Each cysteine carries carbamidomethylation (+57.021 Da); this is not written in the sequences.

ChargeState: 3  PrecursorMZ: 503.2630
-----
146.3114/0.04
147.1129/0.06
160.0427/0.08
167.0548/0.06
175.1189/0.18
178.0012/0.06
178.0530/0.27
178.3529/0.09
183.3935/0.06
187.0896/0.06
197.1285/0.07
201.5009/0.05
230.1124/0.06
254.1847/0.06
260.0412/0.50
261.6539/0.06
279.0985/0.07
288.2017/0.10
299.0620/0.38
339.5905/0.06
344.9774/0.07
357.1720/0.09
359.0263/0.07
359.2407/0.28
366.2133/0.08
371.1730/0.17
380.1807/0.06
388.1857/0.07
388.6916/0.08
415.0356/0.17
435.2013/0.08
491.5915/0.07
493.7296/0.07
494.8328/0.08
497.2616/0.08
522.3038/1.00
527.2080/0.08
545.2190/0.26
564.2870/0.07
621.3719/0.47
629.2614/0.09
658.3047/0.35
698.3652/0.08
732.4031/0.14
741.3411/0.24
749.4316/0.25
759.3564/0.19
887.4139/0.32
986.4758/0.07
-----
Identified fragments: {"175.1189": "y1 +R", "288.2017": "y2 +L", "359.2407": "y3 +A", "522.3038": "y4 +Y", "261.6539": "y4++", "621.3719": "y5 +V", "749.4316": "y6 +Q", "545.2190": "b5", "658.3047": "b6 +L", "759.3564": "b7 +T", "380.1807": "b7++", "887.4139": "b8 +Q", "986.4758": "b9 +V", "732.4031": "y6-NH3", "527.2080": "b5-H2O", "741.3411": "b7-H2O", "371.1730": "b7-H2O++", "435.2013": "b8-H2O++", "497.2616": "p-H2O+++", "230.1124": "int TQ"}
Candidates:
#1 KGEDDLTQVYALR, 99%
Mods: none | Molecular formula: C65H106N18O23 | Monoisotopic mass: 1506.7678 Da | Share of listed intensity explained: 59% | Bond coverage: 8 of 12

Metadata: The sample was taken from Arabidopsis thaliana. Enzyme used for proteolysis: trypsin.